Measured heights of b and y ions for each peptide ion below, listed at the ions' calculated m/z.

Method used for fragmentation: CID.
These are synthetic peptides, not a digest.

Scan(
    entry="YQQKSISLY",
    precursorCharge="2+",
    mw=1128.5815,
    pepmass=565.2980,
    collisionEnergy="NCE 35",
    mz_array=[182.081,292.129,295.165,374.703,382.197,418.219,420.188,474.761,483.766,495.281,548.283,582.313,635.315,710.408,748.399,835.431,838.467,948.515,966.525],
    intensity_array=[240,500,250,10,140,60,150,440,120,30,290,40,50,280,460,470,999,689,20],
    ann=["y1","b2","y2","b6^2","y3","b7^2","b3","b8^2","y8^2","y4","b4","y5","b5","y6","b6","b7","y7","b8","y8"]
)

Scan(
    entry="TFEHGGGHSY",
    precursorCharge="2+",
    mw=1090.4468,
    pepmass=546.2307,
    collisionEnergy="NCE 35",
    mz_array=[182.081,249.123,269.113,289.122,343.648,357.651,378.166,406.172,412.178,422.173,455.694,463.194,495.707,515.225,520.215,572.246,577.237,629.268,686.289,714.295,823.348,843.338,910.380],
    intensity_array=[80,240,270,10,10,130,70,40,260,200,999,30,220,509,100,80,360,30,40,370,390,260,10],
    ann=["y1","b2","y2","y6^2","b7^2","y7^2","b3","y3","b8^2","y8^2","b9^2","y4","y9^2","b4","y5","b5","y6","b6","b7","y7","b8","y8","b9"]
)

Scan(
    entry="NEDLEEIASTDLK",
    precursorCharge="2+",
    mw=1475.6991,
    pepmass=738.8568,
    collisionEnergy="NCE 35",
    mz_array=[244.093,260.197,359.120,374.216,375.224,438.737,472.204,476.271,503.259,559.801,563.304,601.246,617.314,634.341,681.835,730.289,747.425,843.373,876.467,914.410,1001.442,1005.510,1102.490,1118.594,1217.517,1233.621,1330.601],
    intensity_array=[110,100,260,50,110,20,180,220,20,20,909,210,70,999,90,649,330,480,509,529,180,589,50,190,100,330,70],
    ann=["b2","y2","b3","y7^2","y3","y8^2","b4","y4","y9^2","y10^2","y5","b5","y11^2","y6","y12^2","b6","y7","b7","y8","b8","b9","y9","b10","y10","b11","y11","b12"]
)

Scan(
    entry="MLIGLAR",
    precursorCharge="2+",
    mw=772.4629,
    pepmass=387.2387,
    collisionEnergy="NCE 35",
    mz_array=[245.132,246.156,265.176,358.216,359.240,415.237,416.262,528.321,529.346,642.430],
    intensity_array=[519,80,30,160,60,20,370,30,999,90],
    ann=["b2","y2","y5^2","b3","y3","b4","y4","b5","y5","y6"]
)

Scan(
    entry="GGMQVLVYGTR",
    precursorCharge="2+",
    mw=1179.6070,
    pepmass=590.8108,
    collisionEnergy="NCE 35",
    mz_array=[175.119,246.091,276.167,333.188,374.149,468.269,473.218,496.251,533.789,562.300,595.320,685.370,708.404,807.472,848.433,905.455,935.531,1006.503],
    intensity_array=[20,40,100,589,120,110,450,999,100,90,290,869,879,330,629,150,60,50],
    ann=["y1","b3","y2","y3","b4","y8^2","b5","y4","y9^2","y10^2","y5","b7","y6","y7","b8","b9","y8","b10"]
)

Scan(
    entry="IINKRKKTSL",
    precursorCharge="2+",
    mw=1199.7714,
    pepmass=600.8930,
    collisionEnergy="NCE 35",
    mz_array=[219.134,227.175,320.182,341.218,377.258,430.787,441.306,448.277,469.313,487.809,491.830,535.346,544.351,576.372,625.414,732.473,753.509,860.568,881.604,974.611],
    intensity_array=[20,20,30,30,20,40,290,80,120,410,180,320,999,190,50,90,180,60,150,170],
    ann=["y2","b2","y3","b3","b6^2","y7^2","b7^2","y4","b4","y8^2","b8^2","b9^2","y9^2","y5","b5","y6","b6","y7","b7","y8"]
)

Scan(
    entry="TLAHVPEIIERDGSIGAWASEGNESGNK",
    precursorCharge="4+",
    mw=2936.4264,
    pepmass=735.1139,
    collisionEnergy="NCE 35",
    mz_array=[261.655,310.182,318.177,324.651,353.162,405.209,417.683,431.245,461.199,477.925,487.787,496.718,506.935,522.303,534.252,544.630,552.308,563.637,587.316,589.757,612.282,619.356,625.276,630.359,648.295,649.343,653.787,655.296,673.022,687.872,692.991,702.032,705.316,710.329,716.383,745.046,748.399,753.845,759.899,764.054,773.700,782.355,802.068,806.051,816.441,834.359,839.073,839.869,844.952,861.483,874.093,880.471,884.760,893.100,908.439,917.919,921.391,931.114,946.134,973.510,974.567,982.441,992.428,1009.029,1038.983,1052.545,1117.066,1145.577,1160.046,1178.507,1267.120],
    intensity_array=[10,10,40,20,20,80,10,20,60,40,50,80,10,30,60,40,30,90,70,30,40,40,40,140,170,130,40,60,539,170,50,280,519,90,190,20,90,80,80,80,50,40,130,70,270,150,80,60,390,70,150,999,70,80,110,50,400,330,50,490,290,30,90,280,20,80,20,30,20,20,20],
    ann=["b5^2","b6^2","y3","y6^2","y7^2","y4","y8^2","b8^2","y9^2","b13^3","b9^2","y10^2","b14^3","b5","y5","b15^3","b10^2","b16^3","b17^3","y11^2","y18^3","b6","y12^2","b11^2","y6","b18^3","y13^2","y19^3","b19^3","b12^2","y20^3","b20^3","y7","y14^2","b13^2","b21^3","b7","y15^2","b14^2","b22^3","y22^3","y16^2","b23^3","y23^3","b15^2","y8","y24^3","y17^2","b16^2","b8","b25^3","b17^2","y25^3","b26^3","y26^3","y18^2","y9","b27^3","y27^3","b18^2","b9","y19^2","y10","b19^2","y20^2","b20^2","b21^2","b22^2","y22^2","y11","b24^2"]
)